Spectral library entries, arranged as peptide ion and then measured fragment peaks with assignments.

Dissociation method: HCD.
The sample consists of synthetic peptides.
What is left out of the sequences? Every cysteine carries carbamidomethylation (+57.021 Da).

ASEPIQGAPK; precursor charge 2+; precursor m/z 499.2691
710.419 10000 (y7),
355.713 4541 (y7^2+),
270.108 4392 (b3-H2O),
490.265 1714 (precursor-H2O^2+),
420.237 1667 (y8^2+),
159.076 1505 (b2),
288.119 1285 (b3),
244.165 1156 (y2),
839.477 1122,
141.066 1110 (b2-H2O),
372.224 1060 (y4),
411.229 891 (y8-H2O^2+),
420.180 673,
463.751 554 (y9^2+),
131.082 472 (a2),
754.371 459 (b8),
199.071 360 (int(SE-H2O)),
242.113 303,
692.285 299,
613.370 291 (y6),
102.055 276 (E immonium),
450.234 264,
563.241 237,
626.313 234 (b6),
481.258 230,
217.082 227 (int(SE)),
578.293 192,
821.460 171,
339.203 168 (int(PIQ)),
315.202 167 (y3),
454.745 152 (y9-H2O^2+),
294.181 150,
926.494 149 (y9),
467.260 137 (int(PIQGA)),
507.257 130,
306.144 127,
736.360 125 (b8-H2O),
468.743 119,
120.081 118,
307.188 112 (y6^2+),
130.050 101
Estimated confidence: confident